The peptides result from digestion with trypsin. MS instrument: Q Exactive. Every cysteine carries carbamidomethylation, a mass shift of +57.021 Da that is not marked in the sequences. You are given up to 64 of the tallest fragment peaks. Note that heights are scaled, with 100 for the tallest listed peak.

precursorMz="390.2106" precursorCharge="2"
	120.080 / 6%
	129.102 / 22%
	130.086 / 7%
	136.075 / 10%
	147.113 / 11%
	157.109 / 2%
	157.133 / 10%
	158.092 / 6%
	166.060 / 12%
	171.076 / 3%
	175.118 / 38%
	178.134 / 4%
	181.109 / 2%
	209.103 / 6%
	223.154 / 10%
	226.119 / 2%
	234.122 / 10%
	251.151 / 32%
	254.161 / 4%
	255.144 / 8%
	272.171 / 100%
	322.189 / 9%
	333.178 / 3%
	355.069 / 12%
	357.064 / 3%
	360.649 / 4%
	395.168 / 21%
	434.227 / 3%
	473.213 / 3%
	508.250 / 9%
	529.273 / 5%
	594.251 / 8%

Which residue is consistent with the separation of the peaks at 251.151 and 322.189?
With a residue mass of 71.037, alanine (A) matches the gap of 71.038.

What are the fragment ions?
175.118 (y1); 272.171 (y2); 529.273 (y5); 251.151 (b2); 322.189 (b3); 508.250 (b5); 157.109 (y1-H2O); 158.092 (y1-NH3); 254.161 (y2-H2O); 255.144 (y2-NH3); 223.154 (a2); 181.109 (int. HA-CO); 209.103 (int. HA); 395.168 (int. HAAD)

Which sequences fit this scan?
LHAADPR
ID confidence: very likely

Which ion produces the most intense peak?
mz=272.171; ion=y2; description=the last 2 residues (PR), charge 1+

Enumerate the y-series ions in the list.
y1, y2 and y5.